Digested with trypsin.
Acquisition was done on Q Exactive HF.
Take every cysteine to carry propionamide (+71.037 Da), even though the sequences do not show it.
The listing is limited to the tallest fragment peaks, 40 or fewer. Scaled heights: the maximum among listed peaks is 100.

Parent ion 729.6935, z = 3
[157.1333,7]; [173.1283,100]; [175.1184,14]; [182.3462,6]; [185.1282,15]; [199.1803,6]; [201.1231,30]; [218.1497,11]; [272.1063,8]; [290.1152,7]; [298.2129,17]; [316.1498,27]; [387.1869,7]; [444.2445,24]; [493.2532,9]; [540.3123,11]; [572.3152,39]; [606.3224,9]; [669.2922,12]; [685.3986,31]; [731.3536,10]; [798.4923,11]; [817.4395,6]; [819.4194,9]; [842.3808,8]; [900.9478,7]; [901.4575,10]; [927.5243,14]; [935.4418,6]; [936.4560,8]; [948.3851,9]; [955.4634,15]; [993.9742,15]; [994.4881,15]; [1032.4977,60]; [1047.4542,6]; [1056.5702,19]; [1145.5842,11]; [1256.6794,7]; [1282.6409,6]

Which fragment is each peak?
218.1497 -> y2+ +AK | 444.2445 -> y4+ +PE | 731.3536 -> y7+ +GTE | 935.4418 -> y9+ +GF | 1032.4977 -> y10+ +P | 1145.5842 -> y11+ +L | 1282.6409 -> y12+ +H | 819.4194 -> y15++ +LNQ | 900.9478 -> y16++ +Y | 993.9742 -> y18++ +DA | 201.1231 -> b2+ +SL | 316.1498 -> b3+ +D | 387.1869 -> b4+ +A | 173.1283 -> a2+ | 493.2532 -> internal LNQH | 901.4575 -> y16++ isotope

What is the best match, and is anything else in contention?
SLDAYLNQHLPGFGTEPEAK
Assignment confidence: almost certain